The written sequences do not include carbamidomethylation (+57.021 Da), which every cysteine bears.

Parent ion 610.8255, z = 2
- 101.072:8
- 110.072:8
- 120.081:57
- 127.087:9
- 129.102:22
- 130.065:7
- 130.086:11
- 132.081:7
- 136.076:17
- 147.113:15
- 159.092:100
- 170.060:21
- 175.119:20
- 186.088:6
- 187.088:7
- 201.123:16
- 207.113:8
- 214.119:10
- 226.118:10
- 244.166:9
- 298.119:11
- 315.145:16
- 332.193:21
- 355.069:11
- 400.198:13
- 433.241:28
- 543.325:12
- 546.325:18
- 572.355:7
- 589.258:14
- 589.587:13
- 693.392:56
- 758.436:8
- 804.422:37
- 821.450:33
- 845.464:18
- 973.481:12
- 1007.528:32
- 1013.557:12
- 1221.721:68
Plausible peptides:
- GGVWQFLTGQK 0.99
Molecular formula: C57H85N15O15 | Theoretical neutral mass: 1219.6350 Da | Backbone bonds with an ion: 7 of 10 | Protein match: RPE-retinal G protein-coupled receptor (rgrb, Q6DH22) | Protein's organism: Danio rerio | Precursor neutral mass: 1219.636 Da | Order not shown by the fragments: G1-V3, G9-Q10
Interpreted peaks: 101.072 is imm Q; 120.081 is imm F; 129.102 is y1-H2O; 130.086 is y1-NH3; 147.113 is y1; 159.092 is imm W; 186.088 is int(GQ); 214.119 is b3; 315.145 is int(WQ); 332.193 is y3; 400.198 is b4; 433.241 is y4; 546.325 is y5; 693.392 is y6; 804.422 is y7-NH3; 821.450 is y7; 1007.528 is y8

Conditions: The sample analysed here came from Danio rerio. Sample conditions: material: larval heads. The proteins underwent trypsin digestion. Analysis was carried out on Q Exactive. Note that fragments of known charge are reported as if singly charged.